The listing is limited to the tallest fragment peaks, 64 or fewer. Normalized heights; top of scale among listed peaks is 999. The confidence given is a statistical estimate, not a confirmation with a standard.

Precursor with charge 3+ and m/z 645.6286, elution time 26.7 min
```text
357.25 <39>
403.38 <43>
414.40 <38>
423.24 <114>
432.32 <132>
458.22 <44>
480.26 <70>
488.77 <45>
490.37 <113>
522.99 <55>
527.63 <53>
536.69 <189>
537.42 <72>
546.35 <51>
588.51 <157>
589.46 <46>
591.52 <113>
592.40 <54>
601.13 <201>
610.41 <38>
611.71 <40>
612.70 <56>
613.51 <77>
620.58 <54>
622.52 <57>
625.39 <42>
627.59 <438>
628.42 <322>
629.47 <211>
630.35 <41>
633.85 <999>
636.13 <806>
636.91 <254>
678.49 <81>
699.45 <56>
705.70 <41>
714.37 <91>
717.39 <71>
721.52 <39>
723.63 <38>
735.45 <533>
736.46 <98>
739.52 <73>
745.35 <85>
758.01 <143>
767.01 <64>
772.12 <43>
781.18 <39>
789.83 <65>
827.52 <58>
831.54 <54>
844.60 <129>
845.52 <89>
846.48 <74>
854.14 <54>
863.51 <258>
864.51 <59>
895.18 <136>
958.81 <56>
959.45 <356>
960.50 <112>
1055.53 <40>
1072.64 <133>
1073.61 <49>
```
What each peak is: {"y3": 403.38, "y4": 490.37, "y5": 591.52, "y6": 678.49, "y7": 735.45, "y8": 863.51, "y8++": 432.32, "y10++": 546.35, "y14++": 739.52, "y16++": 854.14, "b3": 357.25, "b4": 458.22, "b7": 745.35, "b9": 959.45, "b10": 1072.64, "b10++": 536.69, "b11++": 601.13, "b15++": 767.01, "b17++": 895.18, "b10-NH3": 1055.53, "b14-H2O++": 714.37, "b15-H2O++": 758.01, "y5 M+1": 592.40, "y7 M+1": 736.46, "y8 M+1": 864.51, "b9 M+1": 960.50}
Leading candidate: NNQTGN(deam)DVDIQGSTSQQK
Confidence: 95%
Also possible: n/a
Precursor error: +1.4 ppm; Intensity explained: 40%; Bonds covered: 13 of 17; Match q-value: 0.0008; Protein: Glucose-6-phosphate isomerase (pgi, A0A1M5WR47); Species: Butyrivibrio fibrisolvens; Measured neutral mass: 1933.864 Da

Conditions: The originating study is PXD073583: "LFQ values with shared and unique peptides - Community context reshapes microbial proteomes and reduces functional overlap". The sample was digested using trypsin. The data were collected using CID fragmentation. Fragment masses are of low resolution, good to about 0.5 m/z.